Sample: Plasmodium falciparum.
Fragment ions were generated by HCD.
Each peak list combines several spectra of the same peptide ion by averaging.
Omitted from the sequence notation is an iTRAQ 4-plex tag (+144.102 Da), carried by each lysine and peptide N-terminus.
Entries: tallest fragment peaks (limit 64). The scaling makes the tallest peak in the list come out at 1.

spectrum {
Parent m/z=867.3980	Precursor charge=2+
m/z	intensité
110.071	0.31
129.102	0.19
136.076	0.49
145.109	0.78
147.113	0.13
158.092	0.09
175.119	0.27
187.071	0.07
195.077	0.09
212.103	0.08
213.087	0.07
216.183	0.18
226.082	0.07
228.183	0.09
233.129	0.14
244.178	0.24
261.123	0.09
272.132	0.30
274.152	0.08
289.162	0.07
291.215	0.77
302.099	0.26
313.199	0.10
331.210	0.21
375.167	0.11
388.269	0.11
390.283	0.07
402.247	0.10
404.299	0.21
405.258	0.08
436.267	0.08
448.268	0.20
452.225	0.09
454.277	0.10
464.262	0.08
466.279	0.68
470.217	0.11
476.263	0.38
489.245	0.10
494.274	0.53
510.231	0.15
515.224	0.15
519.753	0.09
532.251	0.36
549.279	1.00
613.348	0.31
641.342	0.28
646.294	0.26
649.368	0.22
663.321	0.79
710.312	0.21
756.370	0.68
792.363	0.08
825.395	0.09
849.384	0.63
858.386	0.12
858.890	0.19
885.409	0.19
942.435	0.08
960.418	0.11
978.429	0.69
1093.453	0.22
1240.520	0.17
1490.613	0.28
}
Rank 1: VSYFDEGENPYNR
Conf.: firm, 99%
Modifications: only the fixed ones | Chemical formula: C74[13C]3H108N19[15N]O26 | Bond coverage: 12 of 12 | Protein match: Trophozoite exported protein 1 (TEX1, Q6LFN2)
Labelled peaks: {"136.076": "Y immonium", "145.109": "whole tag", "158.092": "y1-NH3", "175.119": "y1", "187.071": "internal EG", "212.103": "internal NP", "216.183": "a1", "233.129": "internal PY-CO", "244.178": "b1", "261.123": "internal PY", "272.132": "y2-NH3", "289.162": "y2", "302.099": "internal DEG", "313.199": "b2-H2O", "331.210": "b2", "375.167": "internal NPY", "452.225": "y3", "466.279": "a3", "476.263": "b3-H2O", "494.274": "b3", "532.251": "y4-NH3", "549.279": "y4", "613.348": "a4", "641.342": "b4", "646.294": "y5-NH3", "663.321": "y5", "756.370": "b5", "792.363": "y6", "849.384": "y7", "858.386": "prec-H2O^2", "858.890": "prec-NH3^2", "885.409": "b6", "942.435": "b7", "960.418": "y8-H2O", "978.429": "y8", "1093.453": "y9", "1240.520": "y10", "1490.613": "y12"}